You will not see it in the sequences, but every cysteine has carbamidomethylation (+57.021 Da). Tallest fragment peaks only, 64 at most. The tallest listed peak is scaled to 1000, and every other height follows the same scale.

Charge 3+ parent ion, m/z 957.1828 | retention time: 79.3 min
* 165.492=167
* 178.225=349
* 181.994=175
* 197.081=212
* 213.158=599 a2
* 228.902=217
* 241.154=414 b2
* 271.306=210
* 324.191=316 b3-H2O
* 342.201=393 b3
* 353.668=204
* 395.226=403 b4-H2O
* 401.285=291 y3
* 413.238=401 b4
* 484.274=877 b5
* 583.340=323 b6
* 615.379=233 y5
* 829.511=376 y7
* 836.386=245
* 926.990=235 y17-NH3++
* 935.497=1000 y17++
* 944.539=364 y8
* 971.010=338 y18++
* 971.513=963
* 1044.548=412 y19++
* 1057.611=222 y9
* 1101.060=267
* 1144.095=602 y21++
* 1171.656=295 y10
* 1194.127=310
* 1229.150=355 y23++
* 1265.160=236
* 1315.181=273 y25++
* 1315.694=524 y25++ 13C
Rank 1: (+26.02)-TLTAAVAQFAPSEDKAANLDTIVDLLR (probable)
Modified residues: an acetaldehyde adduct on the N-terminus | Precursor error: +1.1 ppm | Intensity explained: 72% | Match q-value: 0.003 | From protein: Nitrilase/cyanide hydratase and apolipoprotein N-acyltransferase (MSMEG_3347, A0QXL6) | Protein positions: 2-28 | Organism: Mycolicibacterium smegmatis | Observed mass: 2868.527 Da | Stretches of unproven order: T1-L2, A7-Q8, P11-A17, T21-I22, V23-D24, L25-R27

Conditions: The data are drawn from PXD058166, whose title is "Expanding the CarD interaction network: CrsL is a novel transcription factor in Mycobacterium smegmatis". Sample: Mycolicibacterium smegmatis. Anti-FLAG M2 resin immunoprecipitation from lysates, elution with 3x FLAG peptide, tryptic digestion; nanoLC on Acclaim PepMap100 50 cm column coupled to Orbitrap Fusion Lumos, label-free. Recorded for this sample: material: cells; genotype: CarD-FLAG; treatment: anhydrotetracycline induction; dose: 1 ng/mL anhydrotetracycline; time: stationary phase (24 h); medium: Middlebrook 7H9 with 0.2% glycerol and 0.05% Tween 80; extract: anti-FLAG immunoprecipitation eluate. Digested with trypsin. Instrument used: Orbitrap Fusion Lumos. Fragmentation used: HCD.